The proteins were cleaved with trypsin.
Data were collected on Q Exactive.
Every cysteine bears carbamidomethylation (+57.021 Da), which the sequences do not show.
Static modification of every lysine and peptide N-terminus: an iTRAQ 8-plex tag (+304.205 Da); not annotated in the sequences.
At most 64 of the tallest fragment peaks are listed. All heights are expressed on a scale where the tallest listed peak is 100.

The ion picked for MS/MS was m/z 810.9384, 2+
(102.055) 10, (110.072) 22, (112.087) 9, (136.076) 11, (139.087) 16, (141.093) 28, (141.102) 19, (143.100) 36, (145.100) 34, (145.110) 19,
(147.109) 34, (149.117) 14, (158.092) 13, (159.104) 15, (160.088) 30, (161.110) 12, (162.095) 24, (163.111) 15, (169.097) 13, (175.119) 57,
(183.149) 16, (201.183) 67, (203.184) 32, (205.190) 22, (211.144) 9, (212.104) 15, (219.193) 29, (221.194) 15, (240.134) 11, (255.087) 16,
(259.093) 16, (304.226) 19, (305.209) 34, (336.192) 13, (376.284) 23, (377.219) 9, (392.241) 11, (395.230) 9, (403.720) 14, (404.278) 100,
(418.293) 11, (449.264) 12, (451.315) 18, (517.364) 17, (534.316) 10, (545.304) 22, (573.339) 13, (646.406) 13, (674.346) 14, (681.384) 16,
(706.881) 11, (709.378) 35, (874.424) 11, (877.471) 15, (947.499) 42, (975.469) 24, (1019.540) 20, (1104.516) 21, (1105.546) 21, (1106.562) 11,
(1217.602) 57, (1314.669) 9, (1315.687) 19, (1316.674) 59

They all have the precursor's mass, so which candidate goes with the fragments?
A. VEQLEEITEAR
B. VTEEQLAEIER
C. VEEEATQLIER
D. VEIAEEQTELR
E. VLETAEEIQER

VLETAEEIQER, option E. The number of matched b and y ions is 3 for A, 3 for B, 3 for C, 5 for D and 10 for E.

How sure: 0.99
Fragment matches:
mz,ion
102.055,E immonium
112.087,R-NH3 immonium
158.092,y1-NH3
175.119,y1
376.284,a1
404.278,b1
517.364,b2
545.304,y4
646.406,b3
674.346,y5
874.424,y7
975.469,y8
1104.516,y9
1217.602,y10